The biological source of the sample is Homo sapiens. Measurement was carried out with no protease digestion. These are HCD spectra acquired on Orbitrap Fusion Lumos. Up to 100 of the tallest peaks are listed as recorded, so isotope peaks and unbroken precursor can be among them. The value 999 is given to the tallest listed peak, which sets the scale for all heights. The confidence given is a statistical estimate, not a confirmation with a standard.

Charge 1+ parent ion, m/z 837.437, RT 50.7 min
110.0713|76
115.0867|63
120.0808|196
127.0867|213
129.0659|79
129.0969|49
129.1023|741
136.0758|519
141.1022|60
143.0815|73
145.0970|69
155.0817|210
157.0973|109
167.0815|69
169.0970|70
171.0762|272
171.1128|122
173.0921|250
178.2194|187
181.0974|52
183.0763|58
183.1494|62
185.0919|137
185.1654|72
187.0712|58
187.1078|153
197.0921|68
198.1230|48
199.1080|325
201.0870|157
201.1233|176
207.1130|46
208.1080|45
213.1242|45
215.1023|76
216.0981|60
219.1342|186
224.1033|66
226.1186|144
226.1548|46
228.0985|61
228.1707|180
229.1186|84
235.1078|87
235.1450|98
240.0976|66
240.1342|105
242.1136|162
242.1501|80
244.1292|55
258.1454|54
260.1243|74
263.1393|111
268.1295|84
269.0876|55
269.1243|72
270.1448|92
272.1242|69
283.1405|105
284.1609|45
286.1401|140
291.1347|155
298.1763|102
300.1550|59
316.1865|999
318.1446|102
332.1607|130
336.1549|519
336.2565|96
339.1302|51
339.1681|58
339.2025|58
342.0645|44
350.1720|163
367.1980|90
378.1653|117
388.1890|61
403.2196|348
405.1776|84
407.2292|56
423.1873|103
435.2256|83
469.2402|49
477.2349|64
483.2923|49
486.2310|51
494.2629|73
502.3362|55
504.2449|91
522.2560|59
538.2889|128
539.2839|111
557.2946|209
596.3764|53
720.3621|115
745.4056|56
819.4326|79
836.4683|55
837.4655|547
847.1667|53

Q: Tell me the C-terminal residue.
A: Valine, V.

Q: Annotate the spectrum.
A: 136.0758 immonium Y, 145.0970 a2, 173.0921 b2, 201.1233 y2-H2O, 219.1342 y2, 268.1295 internal SPT-H2O, 284.1609 internal VSP, 286.1401 internal SPT, 298.1763 y3-H2O, 316.1865 y3, 332.1607 internal YVS-H2O, 336.1549 b3, 350.1720 internal YVS, 403.2196 y4, 407.2292 a4, 435.2256 b4, 494.2629 a5, 504.2449 b5-H2O, 522.2560 b5, 720.3621 b7, 819.4326 parent-H2O

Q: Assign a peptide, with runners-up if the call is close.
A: TAYVSPTV - high

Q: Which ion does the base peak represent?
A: That's y3 at m/z 316.1865, in other words the last 3 residues (PTV), charge 1+.